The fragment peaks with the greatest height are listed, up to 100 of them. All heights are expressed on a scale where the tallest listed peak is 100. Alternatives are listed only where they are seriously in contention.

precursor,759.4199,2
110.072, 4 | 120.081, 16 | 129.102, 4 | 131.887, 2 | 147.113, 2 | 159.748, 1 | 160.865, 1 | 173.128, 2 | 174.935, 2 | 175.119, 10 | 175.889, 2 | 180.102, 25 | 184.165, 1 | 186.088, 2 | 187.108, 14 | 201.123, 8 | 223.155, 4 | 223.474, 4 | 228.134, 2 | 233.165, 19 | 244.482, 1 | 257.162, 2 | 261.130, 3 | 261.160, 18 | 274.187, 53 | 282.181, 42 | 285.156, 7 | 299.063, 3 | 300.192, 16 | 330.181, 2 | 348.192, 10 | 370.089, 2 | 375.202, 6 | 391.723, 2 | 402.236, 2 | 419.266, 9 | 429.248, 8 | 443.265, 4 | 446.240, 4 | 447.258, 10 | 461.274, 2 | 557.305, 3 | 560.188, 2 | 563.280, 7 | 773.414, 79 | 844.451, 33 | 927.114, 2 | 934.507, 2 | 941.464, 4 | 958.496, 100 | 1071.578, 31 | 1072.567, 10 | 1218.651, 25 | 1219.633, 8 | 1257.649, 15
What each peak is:
y(1) +R 175.12
y(2) +V 274.19
y(5) +SSD 563.28
y(7) +PL 773.41
y(8) +A 844.45
y(9) +N 958.50
y(10) +I 1071.58
y(11) +F 1218.65
b(2) +VS 187.11
b(3) +I 300.19
b(4) +F 447.26
y(2)-NH3 257.16
y(9)-NH3 941.46
b(3)-H2O 282.18
b(4)-H2O 429.25
a(4) 419.27
int. SI-CO 173.13
int. NA 186.09
int. SI 201.12
int. IN 228.13
int. IF-CO 233.17
int. IF 261.16
int. SIF-H2O 330.18
int. SIF 348.19
int. FIN 375.20
int. FINA 446.24
int. SIFI 461.27
immonium F 120.08
Peptide candidates: {"VSIFINAPLSSDVR": "99%"}
Mass error: +0.2 ppm
Share of listed intensity explained: 82%
Species: Nitrososphaera viennensis
Observed mass: 1516.825 Da
Residues the ladder does not order: V1-S2, P8-L9, S10-D12

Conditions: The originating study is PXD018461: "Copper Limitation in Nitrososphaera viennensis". Source organism: Nitrososphaera viennensis EN76. The sample: strain: EN76; material: cells; treatment: copper limitation (TETA chelator); time: 13 days; extract: TRIzol protein extract. Peptides were generated by digestion with trypsin. Source instrument: Q Exactive Plus. The peak lists were processed by MaxQuant, which moves fragments of known charge to their 1+ m/z.